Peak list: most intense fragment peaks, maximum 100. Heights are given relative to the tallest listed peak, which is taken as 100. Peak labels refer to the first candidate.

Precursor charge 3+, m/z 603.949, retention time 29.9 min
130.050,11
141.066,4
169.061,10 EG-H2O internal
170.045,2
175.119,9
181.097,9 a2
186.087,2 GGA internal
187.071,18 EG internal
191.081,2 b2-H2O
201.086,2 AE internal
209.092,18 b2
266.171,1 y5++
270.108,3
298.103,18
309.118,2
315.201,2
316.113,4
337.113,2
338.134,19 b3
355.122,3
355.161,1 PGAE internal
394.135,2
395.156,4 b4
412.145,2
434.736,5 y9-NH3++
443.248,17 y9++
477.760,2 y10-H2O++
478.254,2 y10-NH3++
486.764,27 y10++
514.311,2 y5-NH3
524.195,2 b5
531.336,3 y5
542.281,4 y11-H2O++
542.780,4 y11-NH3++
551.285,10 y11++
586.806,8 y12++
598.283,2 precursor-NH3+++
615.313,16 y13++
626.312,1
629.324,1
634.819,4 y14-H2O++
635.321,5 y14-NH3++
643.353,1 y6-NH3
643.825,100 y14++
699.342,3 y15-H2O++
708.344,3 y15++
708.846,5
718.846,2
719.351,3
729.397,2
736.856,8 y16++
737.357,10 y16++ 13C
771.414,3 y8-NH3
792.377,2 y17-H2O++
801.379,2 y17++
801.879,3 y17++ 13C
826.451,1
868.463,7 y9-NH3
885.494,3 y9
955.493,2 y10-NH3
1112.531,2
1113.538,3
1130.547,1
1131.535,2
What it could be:
- [-17.0265]-QPEGEGGAESPGAESLRVG [90%]
PTMs: cyclisation to pyroglutamate on the N-terminus
Organism: Homo sapiens
Measured neutral mass: 1808.825 Da
Residues the ladder does not order: Q1-P2, P11-E14, S15-G19

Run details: Organism(s): Homo sapiens. Which fragmentation method? HCD.